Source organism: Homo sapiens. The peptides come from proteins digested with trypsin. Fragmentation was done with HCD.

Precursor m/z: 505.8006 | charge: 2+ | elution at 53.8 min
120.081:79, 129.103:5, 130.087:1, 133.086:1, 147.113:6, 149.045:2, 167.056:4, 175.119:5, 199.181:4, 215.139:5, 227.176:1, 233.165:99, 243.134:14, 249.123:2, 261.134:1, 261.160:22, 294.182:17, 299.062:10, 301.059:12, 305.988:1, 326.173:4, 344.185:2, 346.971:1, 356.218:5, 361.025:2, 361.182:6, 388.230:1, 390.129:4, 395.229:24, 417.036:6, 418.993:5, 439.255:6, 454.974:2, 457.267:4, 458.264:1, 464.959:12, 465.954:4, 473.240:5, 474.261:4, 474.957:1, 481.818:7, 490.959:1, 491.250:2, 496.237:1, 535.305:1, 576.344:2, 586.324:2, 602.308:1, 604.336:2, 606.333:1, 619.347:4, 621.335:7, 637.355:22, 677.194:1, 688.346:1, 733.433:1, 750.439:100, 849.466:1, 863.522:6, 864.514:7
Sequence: FIIEITFK
Estimated confidence: very strong
Formula: C51H79N9O12
Calculated mass: 1009.5848 Da
Error: +1.8 ppm
Cleavages seen: 6 of 7
Source protein: Histidine protein methyltransferase 1 homolog (METTL18, O95568)
Residues: 362-369
Protein's organism: Homo sapiens
Stretches of unproven order: E4-I5
Interpreted peaks: 120.081 = immonium F | 129.103 = y1-H2O+ | 130.087 = y1-NH3+ | 147.113 = y1+ | 199.181 = internal II-CO | 215.139 = internal IT | 227.176 = internal II | 233.165 = a2+ | 243.134 = internal IE | 249.123 = internal TF | 261.160 = b2+ | 294.182 = y2+ | 356.218 = internal IIE | 395.229 = y3+ | 457.267 = internal IEIT | 491.250 = internal EITF | 619.347 = y5-H2O+ | 637.355 = y5+ | 750.439 = y6+ | 863.522 = y7+